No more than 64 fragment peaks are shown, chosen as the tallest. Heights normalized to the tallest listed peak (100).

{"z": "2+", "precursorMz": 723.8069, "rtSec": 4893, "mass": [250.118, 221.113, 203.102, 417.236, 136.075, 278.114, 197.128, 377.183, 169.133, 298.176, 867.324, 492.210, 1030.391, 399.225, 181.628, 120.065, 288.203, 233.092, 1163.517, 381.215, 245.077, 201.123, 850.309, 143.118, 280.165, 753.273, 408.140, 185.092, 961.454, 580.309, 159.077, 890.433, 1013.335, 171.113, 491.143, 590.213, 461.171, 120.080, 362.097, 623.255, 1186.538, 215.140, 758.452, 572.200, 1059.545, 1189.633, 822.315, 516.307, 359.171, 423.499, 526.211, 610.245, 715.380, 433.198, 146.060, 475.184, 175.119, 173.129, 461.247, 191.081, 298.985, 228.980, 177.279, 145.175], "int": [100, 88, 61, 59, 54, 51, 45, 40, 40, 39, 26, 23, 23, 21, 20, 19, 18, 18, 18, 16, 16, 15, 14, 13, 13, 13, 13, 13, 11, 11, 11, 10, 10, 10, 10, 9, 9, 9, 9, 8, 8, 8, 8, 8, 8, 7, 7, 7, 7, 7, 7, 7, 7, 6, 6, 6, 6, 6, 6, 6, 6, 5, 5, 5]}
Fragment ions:
y1 +T	120.065
y2 +T	221.113
y4 +PV	417.236
y5 +Y	580.309
b2 +NY	278.114
b3 +V	377.183
b4 +D	492.210
b5 +M	623.255
b7 +DE	867.324
b8 +Y	1030.391
y2-H2O	203.102
y4-H2O	399.225
b3-H2O	359.171
b4-NH3	475.184
a2	250.118
internal PV-CO	169.133
internal VT-CO	173.129
internal PV	197.128
internal VT	201.123
internal DE	245.077
internal PVT-H2O	280.165
internal PVT	298.176
internal DEY	408.140
internal VDMD	461.171
internal DMDE	491.143
immonium Y	136.075
Peptide: NYVDMDEYPVTT, confident, 99%
PTMs: none | Formula: C63H91N13O24S | Monoisotopic mass: 1445.6021 Da | Cleavages seen: 8 of 11 | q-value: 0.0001 | Observed mass: 1445.599 Da | Specificity: one end was not made by the enzyme | Residues whose order the peaks leave open: N1-Y2, D6-E7, P9-V10

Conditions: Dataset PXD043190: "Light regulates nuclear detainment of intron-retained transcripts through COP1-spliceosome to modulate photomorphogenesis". The analysed material came from Arabidopsis thaliana. Sample conditions: genotype: DCS1 overexpression (YFP tag); treatment: immunoprecipitation bait DCS1 (YFP tag). Protein digestion was performed with trypsin. How were the spectra acquired? On Orbitrap Fusion, using HCD.